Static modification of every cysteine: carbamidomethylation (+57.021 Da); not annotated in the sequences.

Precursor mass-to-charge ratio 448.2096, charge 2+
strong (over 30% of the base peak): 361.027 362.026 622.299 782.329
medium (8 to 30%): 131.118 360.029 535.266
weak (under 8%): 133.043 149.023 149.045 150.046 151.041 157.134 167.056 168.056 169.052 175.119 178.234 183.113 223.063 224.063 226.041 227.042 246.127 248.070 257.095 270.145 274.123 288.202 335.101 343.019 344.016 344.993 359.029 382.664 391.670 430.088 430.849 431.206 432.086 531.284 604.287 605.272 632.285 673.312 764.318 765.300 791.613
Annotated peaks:
| m/z | ion |
|---|---|
| 175.119 | y1 |
| 288.202 | y2 |
| 535.266 | y4 |
| 622.299 | y5 |
| 782.329 | y6 |
| 391.670 | y6++ |
| 274.123 | b2 |
| 431.206 | y3-NH3 |
| 604.287 | y5-H2O |
| 605.272 | y5-NH3 |
| 764.318 | y6-H2O |
| 765.300 | y6-NH3 |
| 382.664 | y6-H2O++ |
| 246.127 | a2 |
| 248.070 | CS internal |
| 335.101 | CSS internal |
| 133.043 | immonium C(cam) |
Top hit: LCSSCIR (confidence 98%)
Calculated mass: 894.4052 Da
Error: -0.6 ppm
Bonds covered: 5 of 6
Source protein: GDNF-inducible zinc finger protein 1-like (LOC113495557, A0A7E5VP96)
Taxon: Trichoplusia ni

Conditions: Organisms in this study: Spodoptera frugiperda and Trichoplusia ni. The sample: strain: High Five; material: cells; extract: tryptic peptides, high pH reversed-phase prefractionated; method: MaxQuant Andromeda peak list, HCD FTMS. Digestion enzyme: trypsin. These are deconvoluted peaks, so an ion of higher charge, the precursor included, can appear at its 1+ m/z.